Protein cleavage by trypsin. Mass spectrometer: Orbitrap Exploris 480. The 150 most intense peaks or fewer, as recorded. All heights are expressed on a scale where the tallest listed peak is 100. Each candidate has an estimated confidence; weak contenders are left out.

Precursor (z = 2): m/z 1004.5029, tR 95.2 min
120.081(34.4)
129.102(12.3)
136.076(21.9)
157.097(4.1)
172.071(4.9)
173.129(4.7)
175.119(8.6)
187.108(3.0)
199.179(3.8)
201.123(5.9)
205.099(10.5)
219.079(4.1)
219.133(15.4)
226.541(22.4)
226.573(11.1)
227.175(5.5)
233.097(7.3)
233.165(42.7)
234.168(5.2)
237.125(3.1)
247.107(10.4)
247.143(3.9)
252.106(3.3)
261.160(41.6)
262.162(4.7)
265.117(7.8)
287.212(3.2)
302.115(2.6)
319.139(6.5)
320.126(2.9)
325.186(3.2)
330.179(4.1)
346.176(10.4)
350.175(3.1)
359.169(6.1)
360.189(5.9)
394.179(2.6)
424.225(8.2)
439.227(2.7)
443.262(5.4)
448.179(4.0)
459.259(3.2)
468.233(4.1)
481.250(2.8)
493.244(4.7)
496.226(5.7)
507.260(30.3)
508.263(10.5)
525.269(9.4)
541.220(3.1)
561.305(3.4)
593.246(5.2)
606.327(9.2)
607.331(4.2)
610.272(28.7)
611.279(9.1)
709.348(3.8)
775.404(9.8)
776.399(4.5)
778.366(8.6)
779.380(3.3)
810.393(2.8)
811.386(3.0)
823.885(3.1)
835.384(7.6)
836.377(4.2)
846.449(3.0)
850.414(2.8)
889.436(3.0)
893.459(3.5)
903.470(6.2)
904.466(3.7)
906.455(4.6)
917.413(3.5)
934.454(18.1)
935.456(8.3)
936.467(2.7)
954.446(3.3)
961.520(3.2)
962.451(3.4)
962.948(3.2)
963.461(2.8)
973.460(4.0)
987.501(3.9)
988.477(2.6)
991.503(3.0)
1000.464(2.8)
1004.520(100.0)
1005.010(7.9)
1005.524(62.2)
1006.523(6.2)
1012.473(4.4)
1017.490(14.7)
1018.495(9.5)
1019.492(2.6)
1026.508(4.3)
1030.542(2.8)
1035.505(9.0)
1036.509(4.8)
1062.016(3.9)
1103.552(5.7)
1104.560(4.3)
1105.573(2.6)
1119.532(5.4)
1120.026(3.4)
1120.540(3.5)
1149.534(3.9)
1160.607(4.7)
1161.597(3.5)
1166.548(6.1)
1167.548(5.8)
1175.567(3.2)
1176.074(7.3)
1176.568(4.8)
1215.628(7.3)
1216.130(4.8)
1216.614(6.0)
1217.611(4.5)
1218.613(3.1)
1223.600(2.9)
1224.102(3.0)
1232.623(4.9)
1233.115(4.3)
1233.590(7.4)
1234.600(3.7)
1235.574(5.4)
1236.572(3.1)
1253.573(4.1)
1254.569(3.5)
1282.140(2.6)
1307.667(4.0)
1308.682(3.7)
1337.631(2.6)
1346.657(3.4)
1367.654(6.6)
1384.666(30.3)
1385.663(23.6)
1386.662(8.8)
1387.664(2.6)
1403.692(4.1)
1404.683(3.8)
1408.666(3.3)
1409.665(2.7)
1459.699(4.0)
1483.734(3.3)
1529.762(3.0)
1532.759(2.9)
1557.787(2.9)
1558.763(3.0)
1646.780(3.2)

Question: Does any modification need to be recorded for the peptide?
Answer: No, none.

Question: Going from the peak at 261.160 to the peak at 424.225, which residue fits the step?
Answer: The difference is 163.065, which corresponds to tyrosine (Y), residue mass 163.063.

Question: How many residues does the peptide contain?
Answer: 18 residues.

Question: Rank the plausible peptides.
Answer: FIYTVPNFHNPAGVTMSL [very strong]

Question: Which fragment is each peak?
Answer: 219.13 -> y2 +SL, 350.18 -> y3 +M, 775.40 -> y8, 889.44 -> y9 +N, 1026.51 -> y10 +H, 1384.67 -> y13 +PNF, 1483.73 -> y14 +V, 261.16 -> b2 +FI, 424.23 -> b3 +Y, 525.27 -> b4 +T, 1233.59 -> b10, 1557.79 -> b14, 201.12 -> y2-H2O, 1367.65 -> y13-NH3, 507.26 -> b4-H2O, 606.33 -> b5-H2O, 233.17 -> a2, 302.12 -> internal TMS-H2O, 320.13 -> internal TMS, 325.19 -> internal PAGV, 359.17 -> internal PNF, 496.23 -> internal PNFH, 610.27 -> internal PNFHN, 120.08 -> immonium F, 136.08 -> immonium Y, 234.17 -> a2 iso1, 262.16 -> b2 iso1, 508.26 -> b4-H2O iso1, 607.33 -> b5-H2O iso1, 611.28 -> internal PNFHN iso1, 1234.60 -> b10 iso1, 1385.66 -> y13 iso1, 1386.66 -> y13 iso2, 1387.66 -> y13 iso3

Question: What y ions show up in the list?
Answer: y2, y3, y8, y9, y10, y13 and y14.

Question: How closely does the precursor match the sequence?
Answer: Since the calculated m/z is 1004.5035, the error works out to -0.6 ppm.

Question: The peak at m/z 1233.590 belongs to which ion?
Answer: m/z 1233.590, ion b10, the first 10 residues (FIYTVPNFHN), charge 1+.